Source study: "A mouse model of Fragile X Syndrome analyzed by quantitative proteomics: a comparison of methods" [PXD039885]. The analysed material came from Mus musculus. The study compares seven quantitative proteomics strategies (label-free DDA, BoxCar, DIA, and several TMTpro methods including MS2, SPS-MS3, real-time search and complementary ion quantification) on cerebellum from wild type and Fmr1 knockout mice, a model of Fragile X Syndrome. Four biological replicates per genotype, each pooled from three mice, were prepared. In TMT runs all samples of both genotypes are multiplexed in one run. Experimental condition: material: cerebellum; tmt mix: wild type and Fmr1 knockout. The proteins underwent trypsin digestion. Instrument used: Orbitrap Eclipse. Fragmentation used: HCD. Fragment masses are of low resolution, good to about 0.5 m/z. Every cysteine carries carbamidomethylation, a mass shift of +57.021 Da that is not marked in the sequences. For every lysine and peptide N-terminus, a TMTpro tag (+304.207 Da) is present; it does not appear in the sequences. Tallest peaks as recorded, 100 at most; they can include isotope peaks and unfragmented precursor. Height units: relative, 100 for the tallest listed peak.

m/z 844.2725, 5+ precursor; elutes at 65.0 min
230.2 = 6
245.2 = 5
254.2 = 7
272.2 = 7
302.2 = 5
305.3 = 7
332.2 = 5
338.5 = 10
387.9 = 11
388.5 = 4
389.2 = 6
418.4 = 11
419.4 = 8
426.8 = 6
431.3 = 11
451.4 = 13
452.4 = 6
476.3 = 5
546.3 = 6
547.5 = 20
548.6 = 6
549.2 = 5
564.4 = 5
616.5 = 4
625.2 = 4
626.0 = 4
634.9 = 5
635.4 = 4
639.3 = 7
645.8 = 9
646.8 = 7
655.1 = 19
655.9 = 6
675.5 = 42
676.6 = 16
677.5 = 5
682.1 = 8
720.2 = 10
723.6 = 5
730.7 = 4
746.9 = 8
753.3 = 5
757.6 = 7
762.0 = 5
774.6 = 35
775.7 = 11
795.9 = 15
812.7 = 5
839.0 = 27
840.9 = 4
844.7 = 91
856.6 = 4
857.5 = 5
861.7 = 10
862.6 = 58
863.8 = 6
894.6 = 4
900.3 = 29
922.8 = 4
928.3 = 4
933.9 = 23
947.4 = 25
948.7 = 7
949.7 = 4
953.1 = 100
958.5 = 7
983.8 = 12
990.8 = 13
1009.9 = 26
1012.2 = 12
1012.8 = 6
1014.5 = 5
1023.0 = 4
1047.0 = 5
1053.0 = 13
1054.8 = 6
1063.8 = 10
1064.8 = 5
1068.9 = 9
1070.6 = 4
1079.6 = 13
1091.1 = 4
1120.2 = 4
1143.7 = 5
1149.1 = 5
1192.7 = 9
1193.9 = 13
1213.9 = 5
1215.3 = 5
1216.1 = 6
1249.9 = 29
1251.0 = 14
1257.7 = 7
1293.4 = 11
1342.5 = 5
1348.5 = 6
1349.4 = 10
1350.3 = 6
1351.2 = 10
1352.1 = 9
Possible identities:
1. LEQVSSDEGIGTLAENLLEALREHPDVNKK, probability 99%
Molecular formula: C165[13C]21H309N43[15N]6O60
Calculated monoisotopic mass: 4216.3161 Da
Explained intensity: 37%
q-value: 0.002
Organism: Mus musculus
Measured neutral mass: 4216.326 Da
Peak assignments: 451.4 = y1+; 655.1 = y6++; 795.9 = y15+++; 862.6 = y17+++; 1349.4 = y18++; 900.3 = y18+++; 933.9 = y19+++; 418.4 = b1+; 547.5 = b2+; 675.5 = b3+; 338.5 = b3++; 774.6 = b4+; 387.9 = b4++; 861.7 = b5+; 431.3 = b5++; 948.7 = b6+; 1192.7 = b8+; 1249.9 = b9+; 1193.9 = y5-H2O+; 548.6 = b2+ isotope; 676.6 = b3+ isotope; 775.7 = b4+ isotope; 949.7 = b6+ isotope; 1251.0 = b9+ isotope